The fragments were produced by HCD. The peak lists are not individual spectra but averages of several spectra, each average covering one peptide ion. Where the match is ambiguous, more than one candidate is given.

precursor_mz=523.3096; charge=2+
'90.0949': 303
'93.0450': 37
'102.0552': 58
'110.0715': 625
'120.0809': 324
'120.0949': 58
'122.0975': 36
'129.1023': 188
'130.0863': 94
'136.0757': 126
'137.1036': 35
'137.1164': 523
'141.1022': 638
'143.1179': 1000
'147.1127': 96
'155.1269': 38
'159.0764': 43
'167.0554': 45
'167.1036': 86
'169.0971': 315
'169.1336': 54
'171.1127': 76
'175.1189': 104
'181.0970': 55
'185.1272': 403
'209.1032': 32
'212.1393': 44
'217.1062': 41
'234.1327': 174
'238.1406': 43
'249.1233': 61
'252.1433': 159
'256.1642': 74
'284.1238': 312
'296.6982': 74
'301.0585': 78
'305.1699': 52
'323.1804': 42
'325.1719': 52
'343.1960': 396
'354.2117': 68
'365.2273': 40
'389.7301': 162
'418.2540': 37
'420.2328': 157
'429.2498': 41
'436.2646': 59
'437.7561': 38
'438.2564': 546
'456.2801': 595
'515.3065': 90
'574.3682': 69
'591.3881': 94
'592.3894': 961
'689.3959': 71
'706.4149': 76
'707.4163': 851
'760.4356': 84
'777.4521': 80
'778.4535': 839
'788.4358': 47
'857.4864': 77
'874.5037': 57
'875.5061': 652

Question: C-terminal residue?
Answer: Arginine, i.e. R.

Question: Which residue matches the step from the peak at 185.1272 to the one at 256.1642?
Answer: Here the gap is 71.0370, a match for alanine (A) with its residue mass of 71.0371.

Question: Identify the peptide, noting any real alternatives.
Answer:
1) GIPADK(+8.01)ISAR(+10.01)	99%

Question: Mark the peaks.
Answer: y1+ at 185.1272, y2+ at 256.1642, y3+ at 343.1960, y4+ at 456.2801, y5+ at 592.3894, y5++ at 296.6982, y6+ at 707.4163, y6++ at 354.2117, y7+ at 778.4535, y7++ at 389.7301, y8+ at 875.5061, y8++ at 438.2564, b2+ at 171.1127, y7-H2O+ at 760.4356, y8-H2O++ at 429.2498, a2+ at 143.1179, int(PA-CO) at 141.1022, int(SA) at 159.0764, int(PA) at 169.0971, int(DK(+8.01)) at 252.1433, int(PAD) at 284.1238, int(ADK(+8.01)) at 323.1804, int(DK(+8.01)I) at 365.2273, int(PADK(+8.01)) at 420.2328, int(ADK(+8.01)I) at 436.2646

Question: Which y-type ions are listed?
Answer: y1, y2, y3, y4, y5, y6, y7 and y8.